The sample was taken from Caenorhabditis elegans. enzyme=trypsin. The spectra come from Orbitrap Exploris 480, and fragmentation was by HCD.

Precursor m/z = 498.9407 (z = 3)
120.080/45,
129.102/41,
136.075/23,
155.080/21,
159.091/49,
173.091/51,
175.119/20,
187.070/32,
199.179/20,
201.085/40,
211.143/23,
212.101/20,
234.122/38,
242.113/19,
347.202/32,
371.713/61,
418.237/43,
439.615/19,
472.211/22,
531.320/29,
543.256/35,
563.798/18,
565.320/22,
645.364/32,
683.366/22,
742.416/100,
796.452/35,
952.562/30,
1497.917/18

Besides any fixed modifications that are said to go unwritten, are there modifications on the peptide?
No, none to report.

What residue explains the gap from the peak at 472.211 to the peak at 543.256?
The residue matching the gap of 71.045 is alanine (A), residue mass 71.037.

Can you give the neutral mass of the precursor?
Using (m/z − 1.00728) × 3, the mass is 1493.800 Da.

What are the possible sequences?
ADVWAPLPNLATAR
Probability: 0.99

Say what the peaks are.
155.080 is int. AT-H2O | 159.091 is imm(W) | 173.091 is int. AT | 175.119 is y1 | 187.070 is b2 | 211.143 is int. PL | 212.101 is int. PN | 347.202 is y3 | 371.713 is y7++ | 418.237 is y4 | 472.211 is b4 | 531.320 is y5 | 543.256 is b5 | 645.364 is y6 | 742.416 is y7 | 952.562 is y9

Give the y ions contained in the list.
y1, y3, y4, y5, y6, y7 and y9.

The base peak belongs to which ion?
You are looking at y7 at m/z 742.416, which corresponds to the last 7 residues (PNLATAR), charge 1+.

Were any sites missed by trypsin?
Zero.

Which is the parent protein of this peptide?
BTB domain-containing protein (ivns-1, Q21854), residues 586 to 599.